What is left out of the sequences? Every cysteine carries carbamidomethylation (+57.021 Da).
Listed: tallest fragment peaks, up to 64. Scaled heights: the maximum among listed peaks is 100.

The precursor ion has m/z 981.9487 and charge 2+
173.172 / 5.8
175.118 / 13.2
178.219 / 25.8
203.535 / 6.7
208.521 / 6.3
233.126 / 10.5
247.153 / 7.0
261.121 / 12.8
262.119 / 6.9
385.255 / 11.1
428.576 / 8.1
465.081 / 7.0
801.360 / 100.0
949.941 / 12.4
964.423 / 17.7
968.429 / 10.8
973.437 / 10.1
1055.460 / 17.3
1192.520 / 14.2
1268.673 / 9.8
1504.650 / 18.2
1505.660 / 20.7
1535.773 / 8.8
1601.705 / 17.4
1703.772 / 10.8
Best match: YPTPPSQHSYASSNAAER
ID confidence: high
Modified residues: none
Chemical formula: C84H123N25O30
Mass error: -2.0 ppm
Matched intensity: 63%
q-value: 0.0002
Neutral mass: 1961.883 Da
Order not fixed by the main ion series: Y1-P2, P5-Q7, Y10-E17
Fragment annotation: y1 = 175.12, a2 = 233.13, b2 = 261.12, y15²⁺ = 801.36, y9 = 968.43, parent-NH3²⁺ = 973.44, y10 = 1055.46, y11 = 1192.52, y14 = 1504.65, y14+i = 1505.66, y15 = 1601.71

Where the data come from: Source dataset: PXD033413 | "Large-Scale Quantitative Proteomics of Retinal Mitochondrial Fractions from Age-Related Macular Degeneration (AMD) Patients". The biological material was derived from Homo sapiens. Sample details: material: retinal pigment epithelium, organelle-enriched fraction; clinical group: early AMD (Minnesota Grading System stage 2). Digestion protease: trypsin. MS instrument: Orbitrap Fusion Lumos.